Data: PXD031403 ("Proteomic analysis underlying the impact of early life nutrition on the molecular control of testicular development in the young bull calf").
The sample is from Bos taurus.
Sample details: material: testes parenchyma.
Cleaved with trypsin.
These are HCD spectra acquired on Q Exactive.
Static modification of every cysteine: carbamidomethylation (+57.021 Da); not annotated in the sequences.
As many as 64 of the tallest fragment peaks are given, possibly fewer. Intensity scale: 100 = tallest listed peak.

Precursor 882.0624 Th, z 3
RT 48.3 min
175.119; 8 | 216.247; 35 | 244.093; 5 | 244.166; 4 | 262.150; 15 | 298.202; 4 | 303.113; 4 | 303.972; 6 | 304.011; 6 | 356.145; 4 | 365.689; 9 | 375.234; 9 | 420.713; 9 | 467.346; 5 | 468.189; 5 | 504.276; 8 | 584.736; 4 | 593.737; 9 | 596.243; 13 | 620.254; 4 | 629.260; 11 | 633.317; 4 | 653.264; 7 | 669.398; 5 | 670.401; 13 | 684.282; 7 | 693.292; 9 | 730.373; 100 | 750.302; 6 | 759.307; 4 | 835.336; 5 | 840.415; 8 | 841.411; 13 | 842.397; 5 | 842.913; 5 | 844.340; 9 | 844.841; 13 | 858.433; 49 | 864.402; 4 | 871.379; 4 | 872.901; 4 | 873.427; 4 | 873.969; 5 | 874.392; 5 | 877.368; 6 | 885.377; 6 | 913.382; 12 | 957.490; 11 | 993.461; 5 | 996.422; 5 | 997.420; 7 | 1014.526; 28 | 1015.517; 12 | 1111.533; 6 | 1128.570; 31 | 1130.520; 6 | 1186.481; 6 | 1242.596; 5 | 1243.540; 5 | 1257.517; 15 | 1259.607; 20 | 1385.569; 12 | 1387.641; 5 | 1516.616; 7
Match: DSQHQGPYTDGAQMNGVQPEEISR - 99%
Modifications: none; Monoisotopic mass: 2643.1620 Da; Precursor error: +1.3 ppm; Cleavages seen: 18 of 23; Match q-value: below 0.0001; Protein match: General vesicular transport factor p115 (USO1, P41541); Protein positions: 711-734; Taxon: Bos taurus; Measured neutral mass: 2643.165 Da; Order not fixed by the main ion series: D1-H4, T9-G11
Identified fragments: {"175.119": "y1", "262.150": "y2", "375.234": "y3", "504.276": "y4", "633.317": "y5", "730.373": "y6", "365.689": "y6(2+)", "858.433": "y7", "957.490": "y8", "1014.526": "y9", "1128.570": "y10", "1259.607": "y11", "1387.641": "y12", "468.189": "b4", "596.243": "b5", "653.264": "b6", "750.302": "b7", "913.382": "b8", "1186.481": "b11", "593.737": "b11(2+)", "1257.517": "b12", "629.260": "b12(2+)", "1385.569": "b13", "693.292": "b13(2+)", "1516.616": "b14", "844.340": "b16(2+)", "840.415": "y7-18", "841.411": "y7-17", "420.713": "y7-18(2+)", "1111.533": "y10-17", "1242.596": "y11-17", "996.422": "b9-18", "584.736": "b11-18(2+)", "620.254": "b12-18(2+)", "684.282": "b13-18(2+)", "835.336": "b16-18(2+)", "885.377": "b17-17(2+)", "244.093": "internal-DGA", "303.113": "internal-MNG", "356.145": "internal-PEE", "844.841": "b16(2+) iso1"}